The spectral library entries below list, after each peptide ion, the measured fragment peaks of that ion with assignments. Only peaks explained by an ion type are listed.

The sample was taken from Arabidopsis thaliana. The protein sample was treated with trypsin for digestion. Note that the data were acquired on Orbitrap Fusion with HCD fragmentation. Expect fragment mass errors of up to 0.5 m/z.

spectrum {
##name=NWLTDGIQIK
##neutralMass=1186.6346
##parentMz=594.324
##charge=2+
ProductMz;abundance;Annotation
260.17;11;y(2)
273.11;100;a(2)
283.13;14;b(2)-H2O
284.10;20;b(2)-NH3
301.17;41;b(2)
370.27;12;y(3)-H2O
388.24;16;y(3)
397.23;6;b(3)-NH3
414.25;29;b(3)
515.30;10;b(4)
558.44;29;y(5)
559.40;8;y(5) iso1
673.38;22;y(6)
674.56;11;y(6) iso1
774.46;81;y(7)
775.43;39;y(7) iso1
887.49;89;y(8)
888.55;57;y(8) iso1
}
Certainty: secure

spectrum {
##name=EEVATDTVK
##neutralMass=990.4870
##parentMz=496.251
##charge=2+
ProductMz;abundance;Annotation
231.10;28;a(2)
241.02;9;b(2)-H2O
246.12;5;y(2)
259.01;16;b(2)
282.14;3;y(5)²⁺
340.08;19;b(3)-H2O
347.26;14;y(3)
411.16;7;b(4)-H2O
462.31;16;y(4)
487.37;6;precursor-H2O²⁺
545.28;4;y(5)-H2O
563.29;24;y(5)
564.35;8;y(5) iso1
634.31;100;y(6)
733.47;39;y(7)
734.46;16;y(7) iso1
862.45;10;y(8)
}
Certainty: secure

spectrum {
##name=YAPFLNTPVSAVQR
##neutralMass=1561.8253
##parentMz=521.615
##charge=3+
ProductMz;abundance;Annotation
207.04;31;a(2)
217.11;28;b(2)-H2O
235.02;9;b(2)
369.82;7;y(7)-H2O²⁺
378.68;12;y(7)²⁺
473.26;8;y(4)
479.24;10;b(4)
560.39;100;y(5)
561.44;13;y(5) iso1
659.32;27;y(6)
706.50;7;b(6)
756.53;60;y(7)
757.46;26;y(7) iso1
857.49;10;y(8)
}
Certainty: secure

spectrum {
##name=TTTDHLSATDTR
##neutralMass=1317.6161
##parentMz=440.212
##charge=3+
ProductMz;abundance;Annotation
203.08;12;b(2)
259.19;7;y(2)-NH3
276.14;100;y(2) or a(3)
391.27;9;y(3)
450.73;18;y(8)²⁺
492.46;14;y(4)
563.28;20;y(5)
564.17;5;y(5) iso1
609.69;16;y(11)²⁺
650.34;77;y(6)
651.41;20;y(6) iso1
763.47;37;y(7)
764.45;15;y(7) iso1
}
Certainty: secure

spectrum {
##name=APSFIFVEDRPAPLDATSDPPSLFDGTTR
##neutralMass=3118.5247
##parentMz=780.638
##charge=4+
ProductMz;abundance;Annotation
377.35;3;y(3)
403.21;7;b(4)
434.25;14;y(4)
435.34;4;y(4) iso1
497.33;12;y(9)²⁺
516.31;7;b(5)
517.30;3;b(5) iso1
546.04;100;y(10)²⁺
549.32;12;y(5)
550.19;4;y(5) iso1
663.31;6;b(6)
696.44;20;y(6)
697.38;8;y(6) iso1
809.51;6;y(7)
810.41;4;y(7) iso1
828.41;8;b(15)²⁺
863.95;9;b(16)²⁺
896.55;15;y(8)
897.70;6;y(8) iso1
993.57;37;y(9)
994.57;23;y(9) iso1
1015.49;7;b(19)²⁺
1090.53;20;y(10)
1091.48;13;y(10) iso1
}
Certainty: secure